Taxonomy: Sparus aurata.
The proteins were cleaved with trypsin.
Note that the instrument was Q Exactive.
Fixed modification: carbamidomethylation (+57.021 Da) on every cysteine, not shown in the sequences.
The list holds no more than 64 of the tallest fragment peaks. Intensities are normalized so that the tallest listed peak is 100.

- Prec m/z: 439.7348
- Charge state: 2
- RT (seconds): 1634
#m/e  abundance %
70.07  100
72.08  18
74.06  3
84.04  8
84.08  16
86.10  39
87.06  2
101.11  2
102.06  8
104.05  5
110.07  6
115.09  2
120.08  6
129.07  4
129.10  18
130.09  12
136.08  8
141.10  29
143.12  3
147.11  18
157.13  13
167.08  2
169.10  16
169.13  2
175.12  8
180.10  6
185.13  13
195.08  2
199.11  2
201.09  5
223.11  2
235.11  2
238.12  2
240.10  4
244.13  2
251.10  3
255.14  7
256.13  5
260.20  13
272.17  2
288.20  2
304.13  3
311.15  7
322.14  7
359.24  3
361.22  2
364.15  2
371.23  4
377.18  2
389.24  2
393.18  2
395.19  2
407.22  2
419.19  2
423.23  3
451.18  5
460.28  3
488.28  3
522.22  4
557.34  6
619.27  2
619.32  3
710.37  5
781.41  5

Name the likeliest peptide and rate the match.
PASYAEIK
Probability: 99%
Close rivals: n/a

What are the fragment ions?
mz,ion
70.07,immonium P
84.04,immonium E-H2O
84.08,immonium K-NH3
86.10,immonium L/I
101.11,immonium K
102.06,immonium E
129.10,y1-H2O
130.09,y1-NH3
136.08,immonium Y
141.10,a2
147.11,y1
169.10,b2
201.09,internal AE
223.11,internal SY-CO
235.11,internal YA
238.12,b3-H2O
251.10,internal SY
256.13,b3
260.20,y2
304.13,internal ASY-H2O
322.14,internal ASY
364.15,internal YAE
371.23,y3-H2O
389.24,y3
393.18,internal ASYA
419.19,b4
451.18,internal SYAE
460.28,y4
619.27,b6
710.37,y6
781.41,y7

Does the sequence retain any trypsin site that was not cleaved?
No missed cleavages.

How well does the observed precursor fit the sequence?
Referenced to the computed m/z of 439.7345, the error is +0.6 ppm.

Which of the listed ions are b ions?
b2, b3, b4 and b6.

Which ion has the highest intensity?
m/z 70.07 is labelled immonium P, which refers to the immonium ion of proline.